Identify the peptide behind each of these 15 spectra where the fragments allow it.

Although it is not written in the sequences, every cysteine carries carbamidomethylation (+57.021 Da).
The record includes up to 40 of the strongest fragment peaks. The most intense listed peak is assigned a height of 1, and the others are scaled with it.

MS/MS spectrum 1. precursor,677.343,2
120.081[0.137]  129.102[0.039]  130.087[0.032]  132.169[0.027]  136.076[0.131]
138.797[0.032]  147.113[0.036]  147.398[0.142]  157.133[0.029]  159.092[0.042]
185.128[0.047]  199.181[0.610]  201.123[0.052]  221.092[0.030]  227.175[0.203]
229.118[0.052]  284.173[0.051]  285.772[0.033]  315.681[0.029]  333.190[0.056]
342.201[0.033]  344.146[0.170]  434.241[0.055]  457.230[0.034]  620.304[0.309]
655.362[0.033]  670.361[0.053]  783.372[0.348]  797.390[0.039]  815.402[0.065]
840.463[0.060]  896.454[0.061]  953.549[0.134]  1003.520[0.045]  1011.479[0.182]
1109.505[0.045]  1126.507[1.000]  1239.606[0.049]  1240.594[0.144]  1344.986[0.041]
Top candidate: LLDDLYGETWK with an M+1 precursor
Probability correct: 99%
Assignments: 129.10 (y1-H2O), 130.09 (y1-NH3), 136.08 (immonium Y), 147.11 (y1), 159.09 (immonium W), 199.18 (a2), 201.12 (int. LD-CO), 221.09 (int. YG), 227.18 (b2), 229.12 (int. LD), 333.19 (y2), 342.20 (b3), 344.15 (int. LDD), 434.24 (y3), 457.23 (b4), 620.30 (y5), 783.37 (y6), 896.45 (y7), 1011.48 (y8), 1126.51 (y9)

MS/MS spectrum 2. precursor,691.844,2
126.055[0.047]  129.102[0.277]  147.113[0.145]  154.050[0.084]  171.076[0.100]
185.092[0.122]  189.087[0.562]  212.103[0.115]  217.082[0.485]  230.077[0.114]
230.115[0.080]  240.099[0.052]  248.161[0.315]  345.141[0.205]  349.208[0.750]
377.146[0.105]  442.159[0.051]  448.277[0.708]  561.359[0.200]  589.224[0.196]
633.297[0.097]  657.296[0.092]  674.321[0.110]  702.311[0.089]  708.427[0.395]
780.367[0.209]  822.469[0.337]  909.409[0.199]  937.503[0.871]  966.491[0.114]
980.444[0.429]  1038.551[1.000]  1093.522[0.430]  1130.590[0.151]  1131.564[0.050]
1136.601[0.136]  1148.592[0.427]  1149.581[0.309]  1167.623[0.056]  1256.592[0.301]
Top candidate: SEQTN(deam)NFIVTTK
Probability correct: 95%
Assignments: 129.10 (y1-H2O), 147.11 (y1), 189.09 (a2), 212.10 (int. QT-H2O), 217.08 (b2), 230.08 (int. N(deam)N), 230.12 (int. QT), 248.16 (y2), 345.14 (b3), 349.21 (y3), 377.15 (int. N(deam)NF), 448.28 (y4), 561.36 (y5), 708.43 (y6), 822.47 (y7), 937.50 (y8), 1038.55 (y9), 1148.59 (y10-H2O), 1149.58 (y10-NH3)

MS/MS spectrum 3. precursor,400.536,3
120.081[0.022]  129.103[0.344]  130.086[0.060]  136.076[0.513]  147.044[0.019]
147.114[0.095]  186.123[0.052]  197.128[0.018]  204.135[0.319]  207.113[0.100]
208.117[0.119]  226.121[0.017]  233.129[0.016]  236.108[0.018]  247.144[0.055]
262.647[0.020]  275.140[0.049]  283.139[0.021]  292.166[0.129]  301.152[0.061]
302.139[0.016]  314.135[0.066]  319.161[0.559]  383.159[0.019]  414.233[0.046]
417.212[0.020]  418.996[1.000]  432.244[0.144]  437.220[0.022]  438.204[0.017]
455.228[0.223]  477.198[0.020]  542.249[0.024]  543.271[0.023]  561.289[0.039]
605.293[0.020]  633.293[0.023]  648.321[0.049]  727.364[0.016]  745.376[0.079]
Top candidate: YKYPSEIN(deam)GK
Probability correct: 99%
Assignments: 129.10 (y1-H2O), 130.09 (y1-NH3), 136.08 (immonium Y), 147.11 (y1), 186.12 (y2-H2O), 204.14 (y2), 208.12 (y4-NH3++), 275.14 (b2-NH3), 292.17 (b2), 301.15 (y3-H2O), 302.14 (y3-NH3), 314.14 (int. PSE), 319.16 (y3), 414.23 (y4-H2O), 432.24 (y4), 437.22 (b3-H2O), 438.20 (b3-NH3), 455.23 (b3), 477.20 (int. YPSE), 542.25 (int. PSEIN(deam)), 543.27 (y5-H2O), 561.29 (y5), 648.32 (y6), 727.36 (y7-H2O), 745.38 (y7)

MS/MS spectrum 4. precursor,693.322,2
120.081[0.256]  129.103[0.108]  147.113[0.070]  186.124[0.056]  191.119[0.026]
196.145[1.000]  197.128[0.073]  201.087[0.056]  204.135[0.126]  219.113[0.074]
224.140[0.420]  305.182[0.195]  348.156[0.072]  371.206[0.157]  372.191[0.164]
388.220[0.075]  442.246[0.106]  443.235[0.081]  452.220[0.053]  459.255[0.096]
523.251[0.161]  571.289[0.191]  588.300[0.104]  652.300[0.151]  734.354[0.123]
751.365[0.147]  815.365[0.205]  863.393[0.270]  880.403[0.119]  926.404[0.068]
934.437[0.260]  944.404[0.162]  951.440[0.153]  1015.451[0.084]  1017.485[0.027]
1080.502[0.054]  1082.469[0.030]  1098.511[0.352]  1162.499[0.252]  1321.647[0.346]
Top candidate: unidentified

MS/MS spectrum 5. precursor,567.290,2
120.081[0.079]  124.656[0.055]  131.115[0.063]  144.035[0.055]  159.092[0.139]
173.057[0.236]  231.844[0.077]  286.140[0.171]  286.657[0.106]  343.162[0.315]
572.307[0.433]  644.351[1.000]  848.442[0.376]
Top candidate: (carb)-ELGFPGAPFR
Probability correct: 40%
Competing matches: other (60%)
Assignments: 120.08 (immonium F), 173.06 (b1), 286.14 (b2), 343.16 (b3), 644.35 (y6), 848.44 (y8)

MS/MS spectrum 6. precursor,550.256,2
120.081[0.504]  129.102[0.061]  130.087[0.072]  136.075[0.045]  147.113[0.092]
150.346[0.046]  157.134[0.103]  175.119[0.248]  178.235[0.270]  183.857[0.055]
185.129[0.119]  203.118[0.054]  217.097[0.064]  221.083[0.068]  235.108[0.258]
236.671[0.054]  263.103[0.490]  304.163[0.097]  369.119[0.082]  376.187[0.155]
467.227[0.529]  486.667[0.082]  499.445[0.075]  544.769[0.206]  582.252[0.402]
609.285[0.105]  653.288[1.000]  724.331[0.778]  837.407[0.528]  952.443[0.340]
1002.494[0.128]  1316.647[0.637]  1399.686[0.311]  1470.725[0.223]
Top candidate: FDLAAN(deam)YER
Probability correct: 99%
Assignments: 120.08 (immonium F), 136.08 (immonium Y), 157.13 (int. LA-CO), 175.12 (y1), 185.13 (int. LA), 235.11 (a2), 263.10 (b2), 304.16 (y2), 376.19 (b3), 467.23 (y3), 582.25 (y4), 653.29 (y5), 724.33 (y6), 837.41 (y7), 952.44 (y8)

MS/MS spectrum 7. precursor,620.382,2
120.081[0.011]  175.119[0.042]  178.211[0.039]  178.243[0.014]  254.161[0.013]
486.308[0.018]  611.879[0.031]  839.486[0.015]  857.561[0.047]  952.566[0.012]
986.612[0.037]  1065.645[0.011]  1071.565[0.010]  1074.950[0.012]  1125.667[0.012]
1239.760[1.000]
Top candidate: PREPLVFIIR
Probability correct: 99%
Peptide ends: one end was not made by the enzyme
Assignments: 120.08 (immonium F), 175.12 (y1), 254.16 (b2), 839.49 (b7), 857.56 (y7), 952.57 (b8), 986.61 (y8), 1065.65 (b9), 1125.67 (y9-NH3), 1239.76 (p)

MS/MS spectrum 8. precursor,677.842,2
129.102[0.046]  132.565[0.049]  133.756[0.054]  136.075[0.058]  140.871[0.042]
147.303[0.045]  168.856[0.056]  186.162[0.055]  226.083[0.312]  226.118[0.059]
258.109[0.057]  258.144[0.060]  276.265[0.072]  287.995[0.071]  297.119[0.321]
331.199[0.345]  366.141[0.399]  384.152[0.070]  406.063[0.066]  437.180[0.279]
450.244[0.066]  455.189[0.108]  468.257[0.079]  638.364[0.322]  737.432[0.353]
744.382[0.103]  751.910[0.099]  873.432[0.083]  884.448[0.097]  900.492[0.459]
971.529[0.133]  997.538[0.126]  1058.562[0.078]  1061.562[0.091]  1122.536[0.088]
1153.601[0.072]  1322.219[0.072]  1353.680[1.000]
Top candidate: AN(-nh3)GASAYVGIHPSK
Probability correct: 70%
Competing matches: other (30%)
Assignments: 129.10 (y1-H2O), 136.08 (immonium Y), 226.08 (b3), 297.12 (b4), 331.20 (y3), 366.14 (b5-H2O), 384.15 (b5), 437.18 (b6-H2O), 450.24 (y4-H2O), 455.19 (b6), 468.26 (y4), 638.36 (y6), 737.43 (y7), 900.49 (y8), 971.53 (y9), 1058.56 (y10)

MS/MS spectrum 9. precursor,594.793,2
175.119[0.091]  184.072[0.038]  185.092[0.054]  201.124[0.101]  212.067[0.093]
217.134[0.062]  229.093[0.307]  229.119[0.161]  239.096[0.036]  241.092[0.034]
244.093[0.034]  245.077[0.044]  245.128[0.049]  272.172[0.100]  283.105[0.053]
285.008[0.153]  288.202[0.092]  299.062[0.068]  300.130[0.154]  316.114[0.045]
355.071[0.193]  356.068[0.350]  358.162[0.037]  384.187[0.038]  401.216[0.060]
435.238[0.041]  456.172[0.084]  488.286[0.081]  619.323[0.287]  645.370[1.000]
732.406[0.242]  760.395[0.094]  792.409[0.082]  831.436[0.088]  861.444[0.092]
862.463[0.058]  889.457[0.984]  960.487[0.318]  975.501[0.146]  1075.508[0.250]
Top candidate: DPNEIMAEIR with an M+1 precursor
Probability correct: 99%
Assignments: 175.12 (y1), 185.09 (a2), 288.20 (y2), 456.17 (b4), 488.29 (y4), 619.32 (y5), 732.41 (y6), 861.44 (y7), 975.50 (y8)

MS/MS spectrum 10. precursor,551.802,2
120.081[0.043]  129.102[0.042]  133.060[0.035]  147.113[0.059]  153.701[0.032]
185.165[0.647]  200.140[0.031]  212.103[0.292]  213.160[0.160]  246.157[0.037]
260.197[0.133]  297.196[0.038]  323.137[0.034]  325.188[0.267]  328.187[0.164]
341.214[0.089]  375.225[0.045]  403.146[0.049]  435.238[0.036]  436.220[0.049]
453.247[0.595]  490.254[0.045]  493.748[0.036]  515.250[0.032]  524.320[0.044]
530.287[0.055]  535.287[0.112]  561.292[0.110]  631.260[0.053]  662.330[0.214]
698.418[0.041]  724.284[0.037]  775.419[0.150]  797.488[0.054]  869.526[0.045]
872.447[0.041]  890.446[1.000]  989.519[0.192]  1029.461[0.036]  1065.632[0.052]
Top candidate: LVDLTADDLK
Probability correct: 99%
Assignments: 129.10 (y1-H2O), 147.11 (y1), 185.17 (a2), 213.16 (b2), 260.20 (y2), 328.19 (b3), 375.23 (y3), 403.15 (int. TADD), 490.25 (y4), 561.29 (y5), 662.33 (y6), 775.42 (y7), 872.45 (y8-H2O), 890.45 (y8), 989.52 (y9)

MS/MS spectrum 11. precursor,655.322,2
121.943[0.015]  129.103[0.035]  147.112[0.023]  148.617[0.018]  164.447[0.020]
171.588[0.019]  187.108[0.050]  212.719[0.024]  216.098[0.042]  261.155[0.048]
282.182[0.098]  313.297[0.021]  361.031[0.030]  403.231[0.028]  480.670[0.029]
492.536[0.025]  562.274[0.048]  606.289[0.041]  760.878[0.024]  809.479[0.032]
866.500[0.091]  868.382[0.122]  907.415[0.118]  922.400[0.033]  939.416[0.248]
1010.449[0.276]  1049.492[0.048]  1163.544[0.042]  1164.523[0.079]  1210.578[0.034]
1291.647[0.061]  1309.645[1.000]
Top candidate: VSLAAGEAADAANK with a sodium ion in place of a proton (+21.982 Da) (unlocalised)
Probability correct: 90%
Assignments: 129.10 (y1-H2O), 147.11 (y1), 187.11 (b2), 261.16 (y2), 282.18 (b3-H2O), 403.23 (y4), 562.27 (y12++), 868.38 (y9), 907.42 (b10), 922.40 (y10-NH3), 939.42 (y10), 1010.45 (y11), 1049.49 (b12), 1163.54 (b13), 1210.58 (y13), 1309.65 (p)

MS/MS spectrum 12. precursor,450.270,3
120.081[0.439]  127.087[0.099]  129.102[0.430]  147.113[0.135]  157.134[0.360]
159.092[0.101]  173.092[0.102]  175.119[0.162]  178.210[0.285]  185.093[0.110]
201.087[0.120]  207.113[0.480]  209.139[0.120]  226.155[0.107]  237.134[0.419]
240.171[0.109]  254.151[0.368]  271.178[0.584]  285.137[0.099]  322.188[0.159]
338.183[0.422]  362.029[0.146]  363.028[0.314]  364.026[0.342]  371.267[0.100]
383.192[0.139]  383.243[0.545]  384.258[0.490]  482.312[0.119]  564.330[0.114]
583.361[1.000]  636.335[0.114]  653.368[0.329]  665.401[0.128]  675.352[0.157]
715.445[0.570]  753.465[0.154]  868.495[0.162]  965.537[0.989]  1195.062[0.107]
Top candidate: (carb)-VKIPDGLTVHVK
Probability correct: 85%
Competing matches: other (15%)
Assignments: 127.09 (b2-H2O++), 129.10 (y1-H2O), 147.11 (y1), 237.13 (int. VH), 254.15 (b2-NH3), 271.18 (b2), 338.18 (int. TVH), 383.19 (int. IPDG), 383.24 (y3), 384.26 (b3), 482.31 (y4), 583.36 (y5), 636.34 (b6-NH3), 653.37 (b6), 753.47 (y7), 868.50 (y8), 965.54 (y9)

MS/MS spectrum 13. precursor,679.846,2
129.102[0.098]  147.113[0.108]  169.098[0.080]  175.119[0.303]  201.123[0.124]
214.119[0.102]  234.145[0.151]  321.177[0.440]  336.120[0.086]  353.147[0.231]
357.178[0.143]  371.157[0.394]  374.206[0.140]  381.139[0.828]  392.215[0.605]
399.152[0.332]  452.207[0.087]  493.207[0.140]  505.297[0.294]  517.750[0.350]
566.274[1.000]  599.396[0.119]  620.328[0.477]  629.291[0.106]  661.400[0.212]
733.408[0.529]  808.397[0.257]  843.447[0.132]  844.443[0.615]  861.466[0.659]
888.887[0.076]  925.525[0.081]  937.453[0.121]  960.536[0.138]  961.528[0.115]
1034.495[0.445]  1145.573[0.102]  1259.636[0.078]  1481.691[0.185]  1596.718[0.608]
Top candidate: no peptide assigned

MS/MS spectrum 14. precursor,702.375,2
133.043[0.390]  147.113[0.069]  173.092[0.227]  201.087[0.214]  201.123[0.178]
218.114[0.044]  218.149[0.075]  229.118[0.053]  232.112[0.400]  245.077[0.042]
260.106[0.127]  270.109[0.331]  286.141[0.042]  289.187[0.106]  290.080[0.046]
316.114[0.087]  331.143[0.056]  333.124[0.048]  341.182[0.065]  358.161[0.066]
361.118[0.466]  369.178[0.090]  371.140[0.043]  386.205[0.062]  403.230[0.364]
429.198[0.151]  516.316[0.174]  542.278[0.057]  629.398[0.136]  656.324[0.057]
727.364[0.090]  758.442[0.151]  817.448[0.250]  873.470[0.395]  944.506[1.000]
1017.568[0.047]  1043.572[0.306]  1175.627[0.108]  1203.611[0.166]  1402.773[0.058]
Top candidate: DIGTSLPELLW(diox)K
Probability correct: 35%
Competing matches: other (65%)
Assignments: 147.11 (y1), 201.12 (a2), 229.12 (b2), 286.14 (b3), 369.18 (b4-H2O), 817.45 (y6), 1017.57 (y8), 1175.63 (y10)

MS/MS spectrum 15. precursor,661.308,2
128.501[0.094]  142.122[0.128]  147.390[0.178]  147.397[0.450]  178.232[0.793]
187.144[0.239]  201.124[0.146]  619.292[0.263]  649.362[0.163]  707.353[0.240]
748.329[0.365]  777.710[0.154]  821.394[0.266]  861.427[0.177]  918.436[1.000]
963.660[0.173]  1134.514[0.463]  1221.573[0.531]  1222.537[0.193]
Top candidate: VSSEGLEEMSPR with an M+1 precursor
Probability correct: 90%
Assignments: 619.29 (y5), 748.33 (y6), 861.43 (y7), 918.44 (y8), 1134.51 (y10)

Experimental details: Species listed for the study: Spodoptera frugiperda and Trichoplusia ni. The digestion used trypsin. Peaks come from MaxQuant's processed lists, in which most multiply charged fragments are given as 1+.